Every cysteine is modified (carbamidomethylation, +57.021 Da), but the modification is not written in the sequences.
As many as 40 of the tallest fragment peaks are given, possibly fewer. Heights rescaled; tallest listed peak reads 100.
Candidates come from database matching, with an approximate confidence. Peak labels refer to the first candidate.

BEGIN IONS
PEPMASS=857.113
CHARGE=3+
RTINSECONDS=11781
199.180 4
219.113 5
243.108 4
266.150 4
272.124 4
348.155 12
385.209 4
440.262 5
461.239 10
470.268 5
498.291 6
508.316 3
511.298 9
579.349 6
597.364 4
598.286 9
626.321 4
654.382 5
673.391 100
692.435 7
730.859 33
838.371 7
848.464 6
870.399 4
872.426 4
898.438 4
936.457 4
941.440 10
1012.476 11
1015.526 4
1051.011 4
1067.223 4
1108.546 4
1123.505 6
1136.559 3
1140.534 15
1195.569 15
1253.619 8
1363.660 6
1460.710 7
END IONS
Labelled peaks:
440.262,y4
511.298,y5 +A
626.321,y6 +D
898.438,y9 +SNA
1195.569,y12 +PAE
598.286,y12 2+
1363.660,y14 +PA
1460.710,y15 +P
730.859,y15 2+
272.124,b3 +GVD
385.209,b4 +L
498.291,b5 +L
597.364,b6 +V
654.382,b7 +G
579.349,b6-H2O
266.150,internal PPA
Proposed sequence: GVDLLVGVLDQPPAPAESNADAPAPR, probable, 90%
PTMs: none
Bonds covered: 12 of 25
Further peaks fit a co-eluting peptide: FAELIQAADNVMTYK, charge 2, m/z 857.43; its peaks: b2 219.113, b3 348.155, b4 461.239, y7 870.399, y8 941.440, y9 1012.476, y10 1140.534, y11 1253.619

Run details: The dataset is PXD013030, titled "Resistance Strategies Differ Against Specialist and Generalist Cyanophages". Digested with trypsin. MS/MS on Q Exactive, fragmentation by HCD.